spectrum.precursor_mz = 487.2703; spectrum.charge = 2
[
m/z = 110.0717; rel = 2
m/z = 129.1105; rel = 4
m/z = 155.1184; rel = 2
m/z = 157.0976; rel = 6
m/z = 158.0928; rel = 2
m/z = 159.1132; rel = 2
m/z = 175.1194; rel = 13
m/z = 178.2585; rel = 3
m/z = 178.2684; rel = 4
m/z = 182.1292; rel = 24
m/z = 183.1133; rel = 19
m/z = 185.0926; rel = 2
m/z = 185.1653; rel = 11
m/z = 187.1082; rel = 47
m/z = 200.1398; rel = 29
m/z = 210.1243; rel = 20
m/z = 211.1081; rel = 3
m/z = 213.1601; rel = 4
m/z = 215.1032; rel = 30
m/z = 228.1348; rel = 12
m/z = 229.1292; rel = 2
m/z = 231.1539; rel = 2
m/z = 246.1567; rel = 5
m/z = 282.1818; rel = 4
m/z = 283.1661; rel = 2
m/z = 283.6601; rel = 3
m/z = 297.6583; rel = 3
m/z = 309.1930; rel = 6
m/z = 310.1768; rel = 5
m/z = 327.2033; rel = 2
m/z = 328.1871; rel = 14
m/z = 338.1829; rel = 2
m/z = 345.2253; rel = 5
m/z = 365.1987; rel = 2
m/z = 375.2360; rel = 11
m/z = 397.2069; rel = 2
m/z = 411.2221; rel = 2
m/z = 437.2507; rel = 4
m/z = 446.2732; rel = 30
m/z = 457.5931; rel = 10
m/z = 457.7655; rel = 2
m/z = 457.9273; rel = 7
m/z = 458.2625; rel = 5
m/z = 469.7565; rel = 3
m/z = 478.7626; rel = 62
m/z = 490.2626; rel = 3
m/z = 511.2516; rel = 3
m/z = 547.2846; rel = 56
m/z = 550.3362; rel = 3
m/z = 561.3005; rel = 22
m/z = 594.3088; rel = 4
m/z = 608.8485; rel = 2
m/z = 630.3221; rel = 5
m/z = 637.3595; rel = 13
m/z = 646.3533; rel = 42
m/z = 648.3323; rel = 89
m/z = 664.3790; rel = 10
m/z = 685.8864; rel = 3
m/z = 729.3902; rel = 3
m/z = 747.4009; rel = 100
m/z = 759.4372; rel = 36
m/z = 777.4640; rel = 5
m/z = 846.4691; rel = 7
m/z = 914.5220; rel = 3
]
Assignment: DVLVGDTVR
Est. probability: 99%
Other candidates: none close
Molecular formula: C41H72N12O15
Backbone bonds with an ion: 6 of 8
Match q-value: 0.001
From protein: Conjugal transfer protein G (trbG, Q2K2Q4)
Protein positions: 87-95
Marked peaks: 547.2846 [y5], 187.1082 [a2], 646.3533 [y6], 759.4372 [y7], 215.1032 [b2], 328.1871 [b3], 175.1194 [y1], 375.2360 [y3], 310.1768 [b3-H2O], 490.2626 [y4], 158.0928 [y1-NH3]

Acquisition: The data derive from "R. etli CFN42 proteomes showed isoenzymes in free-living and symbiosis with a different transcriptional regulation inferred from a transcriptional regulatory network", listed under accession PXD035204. Organism: Rhizobium etli CFN 42. The sample was digested using trypsin. Fragmentation by HCD; spectra measured on LTQ.